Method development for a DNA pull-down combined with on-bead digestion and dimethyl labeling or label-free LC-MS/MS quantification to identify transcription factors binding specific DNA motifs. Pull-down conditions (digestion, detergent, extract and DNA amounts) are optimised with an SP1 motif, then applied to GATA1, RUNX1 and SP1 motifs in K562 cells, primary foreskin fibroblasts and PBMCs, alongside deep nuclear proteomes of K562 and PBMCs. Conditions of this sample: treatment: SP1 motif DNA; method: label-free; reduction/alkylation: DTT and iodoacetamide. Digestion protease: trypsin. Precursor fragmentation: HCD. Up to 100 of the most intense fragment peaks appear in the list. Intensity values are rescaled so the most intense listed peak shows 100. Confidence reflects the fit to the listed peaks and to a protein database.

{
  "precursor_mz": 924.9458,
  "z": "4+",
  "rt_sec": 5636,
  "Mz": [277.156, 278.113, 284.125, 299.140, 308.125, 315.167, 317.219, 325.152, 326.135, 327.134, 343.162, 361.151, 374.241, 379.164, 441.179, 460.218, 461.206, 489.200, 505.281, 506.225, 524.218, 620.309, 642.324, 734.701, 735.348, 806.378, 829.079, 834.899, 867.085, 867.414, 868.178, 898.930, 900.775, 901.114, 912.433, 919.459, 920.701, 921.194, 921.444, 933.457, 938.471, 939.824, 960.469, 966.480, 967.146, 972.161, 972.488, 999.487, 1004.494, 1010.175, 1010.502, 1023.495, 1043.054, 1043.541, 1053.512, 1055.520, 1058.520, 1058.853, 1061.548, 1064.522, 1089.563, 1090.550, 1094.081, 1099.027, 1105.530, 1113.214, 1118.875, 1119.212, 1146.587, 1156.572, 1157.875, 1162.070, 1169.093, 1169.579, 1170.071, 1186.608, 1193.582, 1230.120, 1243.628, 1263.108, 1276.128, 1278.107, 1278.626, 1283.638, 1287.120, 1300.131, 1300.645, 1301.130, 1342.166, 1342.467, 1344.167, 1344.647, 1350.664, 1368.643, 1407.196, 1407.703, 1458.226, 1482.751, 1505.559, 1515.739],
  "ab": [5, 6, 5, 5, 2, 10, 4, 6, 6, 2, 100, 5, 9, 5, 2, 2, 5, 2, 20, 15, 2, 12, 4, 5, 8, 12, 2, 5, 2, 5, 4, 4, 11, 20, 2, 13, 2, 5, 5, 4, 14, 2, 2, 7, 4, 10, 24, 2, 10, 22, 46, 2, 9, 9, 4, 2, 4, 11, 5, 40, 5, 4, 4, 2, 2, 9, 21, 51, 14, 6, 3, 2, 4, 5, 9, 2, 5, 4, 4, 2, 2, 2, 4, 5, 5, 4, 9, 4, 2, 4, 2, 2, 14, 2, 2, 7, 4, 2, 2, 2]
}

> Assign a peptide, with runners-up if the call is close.
1. NDLYYNTITNFSEKDRPENVHGGILADDMGLGK (99%)

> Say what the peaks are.
277.156 internal-LY, 278.113 internal-YN, 299.140 internal-YY-28, 315.167 a3, 317.219 y3, 325.152 b3-18, 326.135 b3-17, 327.134 internal-YY, 343.162 b3, 361.151 internal-YNT-18, 374.241 y4, 379.164 internal-YNT, 441.179 internal-YYN, 489.200 b4-17, 505.281 y5, 506.225 b4, 620.309 y6, 642.324 y13(2+), 806.378 y8, 829.079 y23(3+), 867.085 y24(3+), 867.414 y24(3+)+i, 900.775 y25(3+), 901.114 y25(3+)+i, 919.459 y9, 920.701 p-17(4+), 938.471 y26(3+), 972.161 y27(3+), 972.488 y27(3+)+i, 1010.175 y28(3+), 1010.502 y28(3+)+i, 1061.548 y20(2+), 1064.522 y29(3+), 1089.563 y11, 1118.875 y30(3+), 1119.212 y30(3+)+i, 1146.587 y12, 1156.572 y31(3+), 1169.579 y22(2+), 1170.071 y22(2+)+i, 1283.638 y13, 1300.131 y24(2+), 1350.664 y25(2+), 1407.196 y26(2+), 1407.703 y26(2+)+i